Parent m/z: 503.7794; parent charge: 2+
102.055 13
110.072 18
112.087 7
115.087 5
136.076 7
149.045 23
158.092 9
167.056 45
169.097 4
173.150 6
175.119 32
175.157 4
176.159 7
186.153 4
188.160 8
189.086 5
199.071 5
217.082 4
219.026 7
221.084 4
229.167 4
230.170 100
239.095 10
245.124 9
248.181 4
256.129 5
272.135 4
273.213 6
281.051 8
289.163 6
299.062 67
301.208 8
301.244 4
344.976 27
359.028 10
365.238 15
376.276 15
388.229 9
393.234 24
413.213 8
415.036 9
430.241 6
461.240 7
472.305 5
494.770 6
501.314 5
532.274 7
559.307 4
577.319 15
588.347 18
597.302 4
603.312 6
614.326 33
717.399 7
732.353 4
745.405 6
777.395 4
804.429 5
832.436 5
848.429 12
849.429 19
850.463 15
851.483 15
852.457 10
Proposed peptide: [TMT6plex]-YPSPASR (85%)
Formula: C42[13C]4H72N11[15N]O13
Calculated monoisotopic mass: 1005.5446 Da
Precursor mass error: -0.4 ppm
Intensity explained: 37%
Cleavages seen: 4 of 6
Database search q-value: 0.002
Protein match: Complement C2 (C2, A0A8I3NQQ5)
Observed mass: 1005.544 Da
Residues whose order the peaks leave open: P2-S3, P4-A5
Fragment ions:
102.055 13 ?
110.072 18 ?
112.087 7 immonium R-NH3
115.087 5 ?
136.076 7 immonium Y
149.045 23 ?
158.092 9 y1-NH3
167.056 45 ?
169.097 4 ?
173.150 6 ?
175.119 32 y1
175.157 4 ?
176.159 7 ?
186.153 4 ?
188.160 8 ?
189.086 5 ?
199.071 5 ?
217.082 4 ?
219.026 7 ?
221.084 4 ?
229.167 4 ?
230.170 100 whole tag
239.095 10 ?
245.124 9 y2-NH3
248.181 4 ?
256.129 5 int. SPA
272.135 4 ?
273.213 6 ?
281.051 8 ?
289.163 6 ?
299.062 67 ?
301.208 8 ?
301.244 4 ?
344.976 27 ?
359.028 10 ?
365.238 15 a1
376.276 15 ?
388.229 9 ?
393.234 24 b1
413.213 8 y4-NH3
415.036 9 ?
430.241 6 y4
461.240 7 ?
472.305 5 ?
494.770 6 precursor-H2O^2
501.314 5 ?
532.274 7 ?
559.307 4 b3-H2O
577.319 15 b3
588.347 18 ?
597.302 4 y6-NH3
603.312 6 ?
614.326 33 y6
717.399 7 ?
732.353 4 ?
745.405 6 b5
777.395 4 ?
804.429 5 ?
832.436 5 b6
848.429 12 ?
849.429 19 ?
850.463 15 ?
851.483 15 ?
852.457 10 ?

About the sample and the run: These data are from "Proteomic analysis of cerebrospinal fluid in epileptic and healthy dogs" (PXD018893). Species sampled: Canis lupus familiaris. Cerebrospinal fluid proteomes of healthy dogs, dogs with idiopathic epilepsy with or without antiepileptic medication, and dogs with seizures due to structural brain abnormalities were compared. Individual samples were TMT-labelled and multiplexed with a pooled internal standard. Conditions of this sample: material: cerebrospinal fluid. The digestion used trypsin. Data acquired on Q Exactive Plus.